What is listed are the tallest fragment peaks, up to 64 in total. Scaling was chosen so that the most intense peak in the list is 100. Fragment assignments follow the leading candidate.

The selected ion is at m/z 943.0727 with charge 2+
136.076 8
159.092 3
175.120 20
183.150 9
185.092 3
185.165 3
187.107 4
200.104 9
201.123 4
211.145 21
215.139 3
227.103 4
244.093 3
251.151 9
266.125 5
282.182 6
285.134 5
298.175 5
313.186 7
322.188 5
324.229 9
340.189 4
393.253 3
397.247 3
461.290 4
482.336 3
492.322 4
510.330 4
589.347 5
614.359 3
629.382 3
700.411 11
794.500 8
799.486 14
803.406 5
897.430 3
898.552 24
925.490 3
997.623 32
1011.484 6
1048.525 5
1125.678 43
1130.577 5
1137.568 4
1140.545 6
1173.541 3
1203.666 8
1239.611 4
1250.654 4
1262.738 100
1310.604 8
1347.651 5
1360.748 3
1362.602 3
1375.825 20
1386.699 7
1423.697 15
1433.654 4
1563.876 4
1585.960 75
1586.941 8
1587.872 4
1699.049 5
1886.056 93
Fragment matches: 175.120 (y1) | 183.150 (internal IP-CO) | 187.107 (b2) | 200.104 (internal AQ) | 201.123 (internal SI) | 211.145 (internal IP) | 251.151 (internal IH) | 266.125 (internal HQ) | 282.182 (b3-H2O) | 313.186 (internal AQL) | 324.229 (internal IPL) | 397.247 (b4) | 461.290 (internal PLIH) | 482.336 (a5) | 492.322 (b5-H2O) | 510.330 (b5) | 589.347 (internal PLIHQ) | 629.382 (y6) | 700.411 (y7) | 799.486 (y8) | 898.552 (y9) | 997.623 (y10) | 1125.678 (y11) | 1262.738 (y12) | 1375.825 (y13) | 1585.960 (y15) | 1699.049 (y16)
Interpretation: VSIPLIHQVVVAQLAAAR (confidence 99%)
Molecular formula: C86H149N25O22; Calculated monoisotopic mass: 1884.1309 Da; Error: -0.0 ppm; Backbone bonds with an ion: 12 of 17; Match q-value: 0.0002; Residues the ladder does not order: V1-S2, Q13-A17

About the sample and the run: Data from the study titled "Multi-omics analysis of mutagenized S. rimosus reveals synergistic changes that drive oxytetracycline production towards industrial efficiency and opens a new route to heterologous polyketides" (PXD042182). Organism: Streptomyces rimosus subsp. rimosus. Conditions of this sample: material: cells. The enzyme used for digestion was trypsin. Analysis was carried out on Q Exactive HF. Peaks come from MaxQuant's processed lists, in which most multiply charged fragments are given as 1+.